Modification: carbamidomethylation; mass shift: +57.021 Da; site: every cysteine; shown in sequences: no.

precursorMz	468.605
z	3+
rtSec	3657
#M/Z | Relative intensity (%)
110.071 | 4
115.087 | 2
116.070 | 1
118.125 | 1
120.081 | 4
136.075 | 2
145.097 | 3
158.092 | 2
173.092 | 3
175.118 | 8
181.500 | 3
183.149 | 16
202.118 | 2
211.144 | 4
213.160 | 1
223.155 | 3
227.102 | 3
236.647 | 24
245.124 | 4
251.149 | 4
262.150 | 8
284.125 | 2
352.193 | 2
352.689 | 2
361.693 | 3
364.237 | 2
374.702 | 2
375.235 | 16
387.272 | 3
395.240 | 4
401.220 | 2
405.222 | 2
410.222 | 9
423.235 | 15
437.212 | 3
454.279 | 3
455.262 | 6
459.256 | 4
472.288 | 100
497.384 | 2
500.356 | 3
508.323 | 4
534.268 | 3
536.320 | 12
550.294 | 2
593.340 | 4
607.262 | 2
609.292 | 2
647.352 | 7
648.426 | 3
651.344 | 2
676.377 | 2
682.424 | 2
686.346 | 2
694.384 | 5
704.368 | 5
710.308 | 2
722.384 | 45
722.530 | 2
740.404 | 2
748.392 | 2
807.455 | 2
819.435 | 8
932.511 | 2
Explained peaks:
imm H 110.07
a2 145.10
y1-NH3 158.09
b2 173.09
y1 175.12
internal-PI-CO 183.15
internal-PI 211.14
internal-IH-CO 223.16
internal-EP 227.10
y4²⁺ 236.65
y2-NH3 245.12
internal-IH 251.15
y2 262.15
internal-GEP 284.13
b7-H2O²⁺ 352.69
b7²⁺ 361.69
internal-IHI 364.24
y3 375.24
a4 395.24
b8-H2O²⁺ 401.22
b4-H2O 405.22
b8²⁺ 410.22
b4 423.24
internal-HIGE 437.21
y4-H2O 454.28
y4-NH3 455.26
y4 472.29
a5 508.32
b5 536.32
b6 593.34
y6 682.42
a7 694.38
b7-H2O 704.37
b7 722.38
b8 819.44
b9 932.51
Sequences that fit:
1. ATIHIGEPIPISR: very high
Modifications: none; Formula: C63H106N18O18; Calculated monoisotopic mass: 1402.7932 Da; Backbone bonds with an ion: 10 of 12; Source protein: Glycerol-3-phosphate-acyltransferase (TGRH88_072770, A0A7J6K375); Taxon: Toxoplasma gondii; Measured neutral mass: 1402.793 Da

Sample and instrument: This one is from Toxoplasma gondii ME49. Recorded for this sample: strain: ME49; extract: in-gel tryptic digest. The digestion used trypsin. Recorded on Orbitrap Eclipse.